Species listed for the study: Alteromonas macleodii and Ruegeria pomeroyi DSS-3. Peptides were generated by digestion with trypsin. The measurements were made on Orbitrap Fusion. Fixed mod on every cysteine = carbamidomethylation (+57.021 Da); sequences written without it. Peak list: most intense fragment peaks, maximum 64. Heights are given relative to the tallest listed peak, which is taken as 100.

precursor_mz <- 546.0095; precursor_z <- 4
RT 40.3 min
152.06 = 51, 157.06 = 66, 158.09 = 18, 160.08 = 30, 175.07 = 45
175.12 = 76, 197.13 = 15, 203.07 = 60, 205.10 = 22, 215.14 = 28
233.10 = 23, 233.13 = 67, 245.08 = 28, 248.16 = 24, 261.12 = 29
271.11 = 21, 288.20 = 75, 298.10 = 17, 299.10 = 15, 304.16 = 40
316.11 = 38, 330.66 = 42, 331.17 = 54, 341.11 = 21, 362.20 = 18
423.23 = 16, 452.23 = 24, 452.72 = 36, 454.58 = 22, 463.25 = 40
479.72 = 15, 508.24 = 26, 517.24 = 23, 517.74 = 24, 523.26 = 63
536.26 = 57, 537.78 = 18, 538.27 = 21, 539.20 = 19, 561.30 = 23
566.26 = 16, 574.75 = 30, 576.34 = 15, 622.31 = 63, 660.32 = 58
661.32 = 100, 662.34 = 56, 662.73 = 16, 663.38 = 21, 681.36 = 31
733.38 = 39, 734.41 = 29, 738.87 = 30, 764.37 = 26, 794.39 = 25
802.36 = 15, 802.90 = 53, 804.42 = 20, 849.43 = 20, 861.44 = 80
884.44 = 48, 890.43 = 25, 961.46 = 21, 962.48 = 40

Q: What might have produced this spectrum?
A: SDNPYQDGRGNKDASITNTK
Posterior probability: 99%
Other possibilities: n/a

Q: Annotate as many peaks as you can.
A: 622.31 [y17^3], 203.07 [b2], 660.32 [y18^3], 802.90 [y15^2], 884.44 [y16^2], 175.07 [a2], 463.25 [y4], 681.36 [y13^2], 738.87 [y14^2], 734.41 [y7], 794.39 [y15-NH3^2], 248.16 [y2], 454.58 [y13^3], 849.43 [y8], 537.78 [y10-NH3^2], 362.20 [y3], 299.10 [b3-H2O], 576.34 [y5]

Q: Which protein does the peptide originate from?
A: Branched-chain amino acid ABC transporter, ATP-binding protein (SPO1937, Q5LS33, Ruegeria pomeroyi), residues 2 to 21.

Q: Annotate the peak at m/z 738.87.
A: mz=738.87; ion=y14^2; description=the last 14 residues (DGRGNKDASITNTK), charge 2+

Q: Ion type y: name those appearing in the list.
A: y2, y3, y4, y5, y7, y8, y13, y14, y15, y16, y17 and y18.